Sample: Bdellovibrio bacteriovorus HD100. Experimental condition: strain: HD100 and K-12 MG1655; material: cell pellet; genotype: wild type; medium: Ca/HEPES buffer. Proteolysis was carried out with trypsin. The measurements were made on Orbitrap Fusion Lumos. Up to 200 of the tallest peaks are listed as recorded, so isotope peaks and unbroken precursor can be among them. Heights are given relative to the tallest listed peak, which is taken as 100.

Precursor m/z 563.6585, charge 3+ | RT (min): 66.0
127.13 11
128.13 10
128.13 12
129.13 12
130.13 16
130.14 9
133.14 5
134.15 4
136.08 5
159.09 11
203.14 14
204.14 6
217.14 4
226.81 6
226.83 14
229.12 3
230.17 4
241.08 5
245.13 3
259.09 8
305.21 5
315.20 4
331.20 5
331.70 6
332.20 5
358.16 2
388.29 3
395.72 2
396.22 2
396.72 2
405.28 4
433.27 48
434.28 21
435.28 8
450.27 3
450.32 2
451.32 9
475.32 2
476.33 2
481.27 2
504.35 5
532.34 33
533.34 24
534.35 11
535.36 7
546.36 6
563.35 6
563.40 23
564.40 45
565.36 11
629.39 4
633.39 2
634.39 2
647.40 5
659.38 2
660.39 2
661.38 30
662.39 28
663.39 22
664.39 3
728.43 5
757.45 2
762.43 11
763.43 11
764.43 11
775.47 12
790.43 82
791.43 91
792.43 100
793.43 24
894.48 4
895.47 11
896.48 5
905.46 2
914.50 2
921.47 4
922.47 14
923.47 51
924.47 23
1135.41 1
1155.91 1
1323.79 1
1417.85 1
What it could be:
1. (tmtpro)-QLTQWYNK(tmtpro) [0.99]
Modified residues: a TMTpro tag on the N-terminus and a TMTpro tag on K8 | Molecular formula: C66[13C]14H123N15[15N]4O20 | Monoisotopic mass: 1687.9543 Da | Intensity explained: 23% | Bonds covered: 7 of 7 | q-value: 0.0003 | Protein: Adenine DNA glycosylase (mutY, Q6MHU9) | Position in protein: 19-26 | Organism: Bdellovibrio bacteriovorus | Neutral mass: 1687.954 Da | Order taken from the database: none
Annotated peaks: 127.13: tag reporter, 128.13: tag reporter, 128.13: tag reporter, 129.13: tag reporter, 130.13: tag reporter, 130.14: tag reporter, 133.14: tag reporter, 134.15: tag reporter, 136.08: Imm-Y, 159.09: Imm-W, 305.21: intact tag, 405.28: a1+, 433.27: b1+, 434.28: b1+ 13C, 435.28: b1+ 13C2, 451.32: y1+, 546.36: b2+, 565.36: y2+, 629.39: b3-H2O+, 647.40: b3+, 728.43: y3+, 757.45: b4-H2O+, 775.47: b4+, 914.50: y4+